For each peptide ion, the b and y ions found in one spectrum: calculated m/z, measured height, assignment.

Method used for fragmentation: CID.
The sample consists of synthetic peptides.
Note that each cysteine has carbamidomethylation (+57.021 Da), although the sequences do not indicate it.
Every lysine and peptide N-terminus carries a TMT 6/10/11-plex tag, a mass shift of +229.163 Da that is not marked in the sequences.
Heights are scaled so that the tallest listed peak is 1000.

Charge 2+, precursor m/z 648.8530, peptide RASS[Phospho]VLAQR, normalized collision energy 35
(303.178 180) y2
(356.173 40) b4^2+
(374.215 360) y3
(377.186 240) y6^2+
(386.271 290) b1
(405.707 50) b5^2+
(456.221 80) y8^2+
(457.308 200) b2
(462.249 60) b6^2+
(487.299 350) y4
(497.768 90) b7^2+
(544.340 200) b3
(561.797 290) b8^2+
(586.367 1000) y5
(711.339 50) b4
(753.365 110) y6
(810.407 120) b5
(840.398 70) y7
(911.435 170) y8
(923.491 350) b6
(994.528 140) b7
(1122.587 240) b8

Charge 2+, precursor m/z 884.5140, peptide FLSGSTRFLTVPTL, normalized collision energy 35
(330.202 180) y3
(377.239 120) b1
(429.271 30) y4
(489.782 170) b7^2+
(490.323 190) b2
(563.316 20) b8^2+
(577.355 100) b3
(596.340 20) y11^2+
(619.858 90) b9^2+
(634.376 80) b4
(639.856 100) y12^2+
(643.403 10) y6
(670.382 570) b10^2+
(719.916 1000) b11^2+
(721.408 70) b5
(768.443 230) b12^2+
(790.471 20) y7
(818.967 620) b13^2+
(822.456 30) b6
(946.572 30) y8
(978.557 50) b7
(1047.620 40) y9
(1125.625 30) b8
(1134.652 40) y10
(1191.673 200) y11
(1238.709 100) b9
(1278.705 400) y12
(1339.757 160) b10
(1391.789 270) y13
(1438.826 830) b11

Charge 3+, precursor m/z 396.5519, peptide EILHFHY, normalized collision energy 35
(182.081 414) y1
(302.137 529) y4^2+
(319.140 149) y2
(359.213 253) b1
(361.724 310) b4^2+
(415.221 46) y6^2+
(435.258 184) b5^2+
(466.208 333) y3
(472.297 644) b2
(503.787 1000) b6^2+
(585.381 471) b3
(603.267 310) y4
(716.352 23) y5
(722.440 103) b4
(869.508 172) b5

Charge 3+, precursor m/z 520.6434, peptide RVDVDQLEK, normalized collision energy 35
(193.639 10) b1^2+
(300.687 200) b3^2+
(350.221 30) b4^2+
(376.276 140) y1
(407.735 1000) b5^2+
(431.248 30) y5^2+
(471.764 110) b6^2+
(485.340 20) b2
(505.318 220) y2
(528.306 30) b7^2+
(587.829 20) y8^2+
(592.827 50) b8^2+
(600.367 20) b3
(618.402 90) y3
(699.435 10) b4
(746.461 220) y4
(814.462 20) b5
(861.488 10) y5
(942.521 20) b6
(960.556 40) y6

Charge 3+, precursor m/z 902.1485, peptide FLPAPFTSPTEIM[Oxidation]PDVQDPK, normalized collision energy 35
(376.276 90) y1
(377.239 60) b1
(473.328 500) y2
(490.323 170) b2
(514.285 390) y7^2+
(587.375 110) b3
(588.355 340) y3
(658.413 380) b4
(716.414 170) y4
(755.465 20) b5
(759.390 30) y11^2+
(807.916 290) y12^2+
(815.482 50) y5
(851.432 90) y13^2+
(930.509 30) y6
(1003.581 170) b7
(1024.016 50) y16^2+
(1027.562 1000) y7
(1059.535 20) y17^2+
(1090.613 460) b8
(1108.061 60) y18^2+
(1174.598 250) y8
(1187.666 10) b9
(1287.682 50) y9
(1288.714 70) b10
(1417.756 70) b11
(1530.841 80) b12
(1614.825 20) y12
(1677.876 160) b13

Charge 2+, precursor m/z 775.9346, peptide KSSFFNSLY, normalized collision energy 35
(454.784 20) b4^2+
(528.318 100) b5^2+
(585.340 450) b6^2+
(587.428 40) b1
(628.856 1000) b7^2+
(674.460 10) b2
(685.398 320) b8^2+
(761.492 10) b3
(908.561 40) b4
(1055.629 50) b5
(1169.672 30) b6
(1256.704 20) b7

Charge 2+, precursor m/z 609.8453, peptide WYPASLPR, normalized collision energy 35
(175.119 20) y1
(272.172 80) y2
(385.256 30) y3
(416.250 530) b1
(472.288 50) y4
(543.325 40) y5
(579.313 620) b2
(640.378 1000) y6
(676.366 10) b3
(747.403 140) b4
(803.441 980) y7
(834.435 400) b5
(947.519 490) b6
(1044.572 60) b7

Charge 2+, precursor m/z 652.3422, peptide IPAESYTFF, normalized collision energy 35
(313.155 500) y2
(343.254 375) b1
(414.202 125) y3
(577.266 125) y4
(640.387 250) b4
(727.419 125) b5
(890.482 500) b6
(961.430 500) y8
(991.530 1000) b7

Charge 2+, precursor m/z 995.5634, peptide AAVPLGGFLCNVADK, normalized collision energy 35
(301.207 70) b1
(372.244 260) b2
(376.276 200) y1
(471.313 460) b3
(491.303 40) y2
(524.787 10) y7^2+
(562.340 80) y3
(568.366 20) b4
(661.408 30) y4
(681.450 70) b5
(738.471 30) b6
(760.411 140) y12^2+
(775.451 50) y5
(795.493 20) b7
(809.945 30) y13^2+
(935.482 80) y6
(942.561 50) b8
(1048.566 70) y7
(1055.645 50) b9
(1195.634 30) y8
(1215.676 20) b10
(1252.656 60) y9
(1309.677 130) y10
(1329.719 30) b11
(1422.761 30) y11
(1428.787 50) b12
(1499.824 40) b13
(1519.814 1000) y12
(1614.851 250) b14
(1618.882 60) y13
(1689.920 50) y14

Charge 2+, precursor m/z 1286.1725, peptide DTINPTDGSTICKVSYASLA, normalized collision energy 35
(446.245 70) b2
(559.329 110) b3
(673.372 380) b4
(770.425 30) b5
(871.472 40) b6
(931.490 190) b13^2+
(981.024 180) b14^2+
(986.499 1000) b7
(1007.012 10) y17^2+
(1024.540 120) b15^2+
(1043.521 30) b8
(1063.554 10) y18^2+
(1067.630 50) y8
(1106.072 250) b16^2+
(1114.078 10) y19^2+
(1130.553 50) b9
(1141.591 510) b17^2+
(1185.107 230) b18^2+
(1227.661 250) y9
(1231.600 50) b10
(1241.649 140) b19^2+
(1340.745 50) y10
(1344.684 50) b11
(1441.792 50) y11
(1504.715 30) b12
(1528.824 30) y12
(1585.846 640) y13
(1700.873 40) y14
(1801.920 10) y15
(1898.973 180) y16
(1961.041 10) b14

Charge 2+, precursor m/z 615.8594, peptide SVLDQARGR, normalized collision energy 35
(230.143 39) y4^2+
(232.140 26) y2
(317.202 26) b1
(388.242 13) y3
(408.228 26) y7^2+
(416.271 39) b2
(457.762 39) y8^2+
(459.279 26) y4
(500.293 39) b7^2+
(528.804 171) b8^2+
(529.355 132) b3
(587.337 895) y5
(644.382 1000) b4
(702.364 53) y6
(772.440 53) b5
(815.448 39) y7
(843.477 26) b6
(999.578 26) b7
(1056.600 39) b8

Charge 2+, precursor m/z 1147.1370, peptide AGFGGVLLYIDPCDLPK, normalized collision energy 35
(376.276 50) y1
(473.328 170) y2
(505.297 20) b3
(562.319 20) b4
(586.413 210) y3
(619.340 40) b5
(701.440 20) y4
(718.409 90) b6
(831.493 150) b7
(944.577 220) b8
(958.523 860) y6
(1073.550 110) y7
(1107.640 170) b9
(1186.634 60) y8
(1220.724 170) b10
(1335.751 1000) b11
(1349.697 130) y9
(1462.781 70) y10
(1575.865 60) y11
(1707.861 280) b14
(1788.977 20) y14
(1820.945 100) b15

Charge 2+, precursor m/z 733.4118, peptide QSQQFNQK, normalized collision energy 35
(358.229 280) b1
(376.276 550) y1
(445.261 150) b2
(447.256 30) y5^2+
(504.334 190) y2
(554.801 30) y7^2+
(573.319 270) b3
(618.377 460) y3
(701.378 1000) b4
(765.446 340) y4
(848.446 260) b5
(893.504 250) y5
(962.489 300) b6
(1021.563 150) y6
(1090.548 250) b7
(1108.595 860) y7